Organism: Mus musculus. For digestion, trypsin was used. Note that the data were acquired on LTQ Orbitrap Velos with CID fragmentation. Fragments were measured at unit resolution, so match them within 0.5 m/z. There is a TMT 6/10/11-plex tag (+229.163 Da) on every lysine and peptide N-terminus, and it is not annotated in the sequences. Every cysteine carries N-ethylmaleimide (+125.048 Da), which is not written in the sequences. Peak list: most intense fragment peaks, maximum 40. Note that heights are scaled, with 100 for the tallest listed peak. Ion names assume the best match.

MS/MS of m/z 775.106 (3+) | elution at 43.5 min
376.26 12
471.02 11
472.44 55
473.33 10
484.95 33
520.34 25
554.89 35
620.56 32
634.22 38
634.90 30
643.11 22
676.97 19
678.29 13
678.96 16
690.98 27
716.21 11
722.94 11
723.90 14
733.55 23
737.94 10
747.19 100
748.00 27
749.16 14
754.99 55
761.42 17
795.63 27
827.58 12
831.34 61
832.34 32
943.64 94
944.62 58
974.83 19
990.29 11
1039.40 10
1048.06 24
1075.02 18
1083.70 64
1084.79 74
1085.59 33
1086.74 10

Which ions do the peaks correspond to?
{"376.26": "y1", "733.55": "y2", "943.64": "y4", "472.44": "y4 2+", "643.11": "y6 2+", "678.29": "y7 2+", "747.19": "y8 2+", "990.29": "y12 2+", "716.21": "b4", "831.34": "b5", "484.95": "b6 2+", "1039.40": "b7", "520.34": "b7 2+", "634.22": "b8 2+", "690.98": "b9 2+", "974.83": "b12 2+", "795.63": "y9-H2O 2+ or b11 2+", "832.34": "b5 isotope", "944.62": "y4 isotope"}

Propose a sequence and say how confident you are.
  DLEEDHACIPIKK: 99%

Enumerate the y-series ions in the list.
y1, y2, y4, y6, y7, y8 and y12.

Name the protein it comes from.
Elongation factor 2 (Eef2, P58252), residues 560 to 572.